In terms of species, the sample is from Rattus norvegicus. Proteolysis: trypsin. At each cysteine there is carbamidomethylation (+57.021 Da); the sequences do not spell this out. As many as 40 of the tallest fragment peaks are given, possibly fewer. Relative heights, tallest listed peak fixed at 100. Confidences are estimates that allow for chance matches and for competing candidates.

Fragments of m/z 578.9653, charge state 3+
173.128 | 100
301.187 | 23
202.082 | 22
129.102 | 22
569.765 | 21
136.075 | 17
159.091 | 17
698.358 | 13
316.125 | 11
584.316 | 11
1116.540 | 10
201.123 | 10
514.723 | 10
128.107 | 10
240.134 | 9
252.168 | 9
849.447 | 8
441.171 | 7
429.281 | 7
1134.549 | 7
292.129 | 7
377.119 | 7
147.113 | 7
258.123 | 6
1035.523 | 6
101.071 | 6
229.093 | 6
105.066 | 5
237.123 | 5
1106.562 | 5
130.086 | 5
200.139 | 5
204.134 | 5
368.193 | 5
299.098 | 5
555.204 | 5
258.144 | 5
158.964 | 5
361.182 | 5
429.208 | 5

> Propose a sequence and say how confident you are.
SISNNLAWYQEKPGK (near certain)

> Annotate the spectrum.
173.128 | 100 a2
301.187 | 23 y3
202.082 | 22 int. SN
129.102 | 22 y1-H2O
569.765 | 21 n/a
136.075 | 17 immonium Y
159.091 | 17 immonium W
698.358 | 13 n/a
316.125 | 11 int. SNN
584.316 | 11 n/a
1116.540 | 10 n/a
201.123 | 10 b2
514.723 | 10 n/a
128.107 | 10 n/a
240.134 | 9 int. EK-H2O
252.168 | 9 n/a
849.447 | 8 y7
441.171 | 7 n/a
429.281 | 7 y4
1134.549 | 7 n/a
292.129 | 7 int. YQ
377.119 | 7 n/a
147.113 | 7 y1
258.123 | 6 int. AW
1035.523 | 6 y8
101.071 | 6 immonium Q
229.093 | 6 int. NN
105.066 | 5 n/a
237.123 | 5 n/a
1106.562 | 5 y9
130.086 | 5 y1-NH3
200.139 | 5 n/a
204.134 | 5 y2
368.193 | 5 n/a
299.098 | 5 n/a
555.204 | 5 n/a
258.144 | 5 int. EK
158.964 | 5 n/a
361.182 | 5 n/a
429.208 | 5 int. ISNN

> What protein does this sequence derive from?
Ig-like domain-containing protein (ENSRNOG00000065855, A0A0G2JW41), residues 28 to 42.